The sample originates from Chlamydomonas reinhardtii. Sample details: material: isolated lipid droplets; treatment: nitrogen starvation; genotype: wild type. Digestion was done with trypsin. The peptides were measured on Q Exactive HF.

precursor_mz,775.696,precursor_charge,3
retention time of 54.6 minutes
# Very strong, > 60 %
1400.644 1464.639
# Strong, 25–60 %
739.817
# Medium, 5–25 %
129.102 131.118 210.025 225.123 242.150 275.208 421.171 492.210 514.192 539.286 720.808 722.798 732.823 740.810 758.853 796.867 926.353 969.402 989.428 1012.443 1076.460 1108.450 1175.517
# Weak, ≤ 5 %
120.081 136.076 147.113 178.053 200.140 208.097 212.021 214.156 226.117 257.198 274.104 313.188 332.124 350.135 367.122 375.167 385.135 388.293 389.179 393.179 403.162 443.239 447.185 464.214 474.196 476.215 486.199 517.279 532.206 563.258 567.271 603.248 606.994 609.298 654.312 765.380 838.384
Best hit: LQADSFAKPQYSSTM[Oxidation]DC[Trioxidation]LKK (high)
Modified residues: oxidation on M15 and trioxidation on C17 | Molecular formula: C98H157N25O36S2 | Intensity explained: 59% | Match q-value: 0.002
What each peak is:
120.081  immonium F
129.102  y1-H2O
136.076  immonium Y
147.113  y1
214.156  a2
225.123  b2-NH3
242.150  b2
257.198  y2-H2O
274.104  internal ADS
275.208  y2
313.188  b3
332.124  internal DSF-H2O
350.135  internal DSF
388.293  y3
389.179  internal PQY
393.179  internal C[Trioxidation]LK
421.171  internal ADSF
476.215  internal PQYS
517.279  internal KPQY
539.286  y4
654.312  y5
732.823  y12^2
796.867  y13^2
969.402  b17^2
989.428  y8
1076.460  y9
1400.644  y12-CH4SO
1464.639  y12